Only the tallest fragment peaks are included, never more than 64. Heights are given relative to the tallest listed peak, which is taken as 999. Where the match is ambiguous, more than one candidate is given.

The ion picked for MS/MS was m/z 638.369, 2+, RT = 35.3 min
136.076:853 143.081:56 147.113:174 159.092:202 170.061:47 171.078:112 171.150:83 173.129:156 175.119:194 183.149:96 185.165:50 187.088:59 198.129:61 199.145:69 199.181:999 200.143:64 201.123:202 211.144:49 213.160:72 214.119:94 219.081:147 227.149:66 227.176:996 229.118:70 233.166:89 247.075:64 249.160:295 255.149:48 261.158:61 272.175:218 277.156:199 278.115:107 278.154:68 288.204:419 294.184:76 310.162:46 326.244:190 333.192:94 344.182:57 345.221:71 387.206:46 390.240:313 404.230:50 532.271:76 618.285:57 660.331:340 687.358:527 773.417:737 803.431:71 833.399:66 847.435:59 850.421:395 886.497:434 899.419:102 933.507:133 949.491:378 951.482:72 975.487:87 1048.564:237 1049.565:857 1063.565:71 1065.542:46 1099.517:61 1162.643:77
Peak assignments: 199.181 a2; 227.176 b2; 1049.565 y8; 136.076 imm Y; 773.417 y6; 886.497 y7; 288.204 y2; 660.331 y5; 390.240 b3; 249.160 internal LY-CO; 201.123 internal DL-CO; 277.156 internal LY; 175.119 y1; 1162.643 y9; 532.271 y4; 229.118 internal DL; 387.206 y6++
Peptide call: LLYIIQEDLR
Probability correct: 99%
Formula: C59H98N14O17; Calculated monoisotopic mass: 1274.7234 Da; Intensity explained: 57%; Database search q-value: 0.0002; Order not fixed by the main ion series: E7-D8

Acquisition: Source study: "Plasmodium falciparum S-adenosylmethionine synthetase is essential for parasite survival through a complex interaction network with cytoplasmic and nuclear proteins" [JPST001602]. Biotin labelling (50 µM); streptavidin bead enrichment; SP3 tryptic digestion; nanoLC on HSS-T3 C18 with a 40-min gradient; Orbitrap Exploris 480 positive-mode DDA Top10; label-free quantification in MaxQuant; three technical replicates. Sample conditions: organism: Plasmodium falciparum; strain: NF54; extract: streptavidin pull-down of biotinylated proteins; method: nanoLC-MS/MS Orbitrap Exploris 480 DDA positive mode. Proteolysis was carried out with trypsin. Fragmentation type: HCD.